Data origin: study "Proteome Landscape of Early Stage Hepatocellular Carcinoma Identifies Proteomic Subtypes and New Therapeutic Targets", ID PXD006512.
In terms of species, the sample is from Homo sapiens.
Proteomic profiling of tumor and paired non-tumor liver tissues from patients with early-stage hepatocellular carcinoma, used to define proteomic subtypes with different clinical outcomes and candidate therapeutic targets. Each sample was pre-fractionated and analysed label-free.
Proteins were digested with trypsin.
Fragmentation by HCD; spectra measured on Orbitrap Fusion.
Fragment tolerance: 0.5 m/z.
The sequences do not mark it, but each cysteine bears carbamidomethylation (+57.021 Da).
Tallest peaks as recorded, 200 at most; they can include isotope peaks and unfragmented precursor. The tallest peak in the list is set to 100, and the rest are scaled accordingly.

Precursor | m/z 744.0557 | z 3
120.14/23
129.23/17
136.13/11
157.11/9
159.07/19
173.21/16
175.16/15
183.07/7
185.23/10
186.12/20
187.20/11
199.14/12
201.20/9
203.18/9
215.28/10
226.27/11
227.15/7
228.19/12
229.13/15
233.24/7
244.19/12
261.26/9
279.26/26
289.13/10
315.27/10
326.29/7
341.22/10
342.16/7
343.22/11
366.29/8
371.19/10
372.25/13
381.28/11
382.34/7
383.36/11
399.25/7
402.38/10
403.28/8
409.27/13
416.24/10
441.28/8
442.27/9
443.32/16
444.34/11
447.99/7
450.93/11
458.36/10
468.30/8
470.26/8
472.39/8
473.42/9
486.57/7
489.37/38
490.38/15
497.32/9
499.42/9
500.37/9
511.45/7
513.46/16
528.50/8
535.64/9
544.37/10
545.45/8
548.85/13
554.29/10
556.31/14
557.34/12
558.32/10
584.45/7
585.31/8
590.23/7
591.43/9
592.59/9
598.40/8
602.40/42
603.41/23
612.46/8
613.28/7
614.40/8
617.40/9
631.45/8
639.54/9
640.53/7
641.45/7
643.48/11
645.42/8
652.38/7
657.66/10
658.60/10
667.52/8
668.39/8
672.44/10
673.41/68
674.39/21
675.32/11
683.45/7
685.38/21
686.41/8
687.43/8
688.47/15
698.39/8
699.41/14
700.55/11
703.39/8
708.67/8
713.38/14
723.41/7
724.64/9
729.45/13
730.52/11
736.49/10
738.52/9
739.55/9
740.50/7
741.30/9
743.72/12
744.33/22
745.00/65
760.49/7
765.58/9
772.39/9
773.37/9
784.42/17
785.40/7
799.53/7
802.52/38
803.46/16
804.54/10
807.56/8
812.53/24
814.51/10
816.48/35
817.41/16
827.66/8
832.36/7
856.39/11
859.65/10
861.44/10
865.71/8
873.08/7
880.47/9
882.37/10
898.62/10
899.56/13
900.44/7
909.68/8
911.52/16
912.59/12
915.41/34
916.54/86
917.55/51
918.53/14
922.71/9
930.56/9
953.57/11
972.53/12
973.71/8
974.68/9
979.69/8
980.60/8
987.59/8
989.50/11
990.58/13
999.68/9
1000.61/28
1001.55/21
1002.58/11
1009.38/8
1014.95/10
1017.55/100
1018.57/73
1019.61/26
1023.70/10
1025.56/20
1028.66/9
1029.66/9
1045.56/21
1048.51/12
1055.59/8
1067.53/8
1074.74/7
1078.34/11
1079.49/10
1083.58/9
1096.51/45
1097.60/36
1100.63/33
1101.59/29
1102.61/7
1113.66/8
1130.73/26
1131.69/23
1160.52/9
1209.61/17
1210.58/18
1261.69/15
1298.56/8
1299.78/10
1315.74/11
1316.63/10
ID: DKQALEMVGQITNEALSNIR
Certainty: very high
Next best: nothing close
Mods: none; Molecular formula: C93H160N28O33S; Precursor error: +1.3 ppm; Intensity explained: 36%; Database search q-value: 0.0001; From protein: Bile salt export pump (ABCB11, O95342); Location: 929-948; Protein's organism: Homo sapiens
Peak assignments: y9+ (1017.55), y8+ (916.54), y9+ isotope (1018.57), y6+ (673.41), y8+ isotope (917.55), y5+ (602.40), y7+ (802.52), y4+ (489.37), b7+ (816.48), b17++ or b8+ (915.41), b10+ (1100.63), b10+ isotope (1101.59), y9-NH3+ (1000.61), y10+ (1130.73), y10+ isotope (1131.69), y9-NH3+ isotope (1001.55), y6+ isotope (674.39), b6+ (685.38), b7+ isotope (817.41), b4+ (443.32), y7+ isotope (803.46), y4+ isotope (490.38), y1+ (175.16), b5+ (556.31), y8-NH3+ (899.56), b3+ (372.25), b2+ (244.19), b9+ (972.53), y12+ (1315.74), y12+ isotope (1316.63), y12++ (658.60), y3+ (402.38), b19++ (1028.66), b6-NH3+ (668.39), b9+ isotope (973.71), y10-NH3+ (1113.66), y4-NH3+ (472.39), b6+ isotope (686.41), y5-H2O+ (584.45), y8-NH3+ isotope (900.44)